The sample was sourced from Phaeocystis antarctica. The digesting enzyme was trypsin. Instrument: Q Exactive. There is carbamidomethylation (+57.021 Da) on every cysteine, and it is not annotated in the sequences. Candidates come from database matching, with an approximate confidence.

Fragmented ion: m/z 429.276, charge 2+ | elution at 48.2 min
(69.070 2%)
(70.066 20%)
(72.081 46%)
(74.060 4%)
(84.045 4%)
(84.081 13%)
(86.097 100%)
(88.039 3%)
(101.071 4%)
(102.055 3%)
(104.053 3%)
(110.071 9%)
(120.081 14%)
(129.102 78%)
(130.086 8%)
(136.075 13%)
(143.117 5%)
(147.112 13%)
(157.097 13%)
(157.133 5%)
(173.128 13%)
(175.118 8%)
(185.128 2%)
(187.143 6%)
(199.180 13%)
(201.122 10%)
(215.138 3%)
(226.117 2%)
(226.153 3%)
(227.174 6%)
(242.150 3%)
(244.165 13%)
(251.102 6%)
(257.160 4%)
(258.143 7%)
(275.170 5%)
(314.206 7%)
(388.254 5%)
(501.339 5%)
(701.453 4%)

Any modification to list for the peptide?
No, none to report.

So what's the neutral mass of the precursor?
856.537 Da; that is (m/z − 1.00728) times 2.

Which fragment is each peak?
147.112  y1
275.170  y2
388.254  y3
501.339  y4
701.453  y6
157.097  b2
130.086  y1-NH3
257.160  y2-H2O
258.143  y2-NH3
226.117  b3-H2O
129.102  a2
173.128  internal SL-CO
199.180  internal LL-CO
201.122  internal SL
227.174  internal LL
242.150  internal LQ
314.206  internal SLL
72.081  imm(V)
84.045  imm(Q-NH3)
84.081  imm(K-NH3)
86.097  imm(L/I)
101.071  imm(Q)

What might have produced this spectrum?
GVSLLLQK
Probability: 99%

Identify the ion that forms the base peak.
m/z 86.097, ion imm(L/I), the immonium ion of leucine or isoleucine.

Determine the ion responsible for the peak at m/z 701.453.
The peak at m/z 701.453 comes from y6, that is, the last 6 residues (SLLLQK), charge 1+.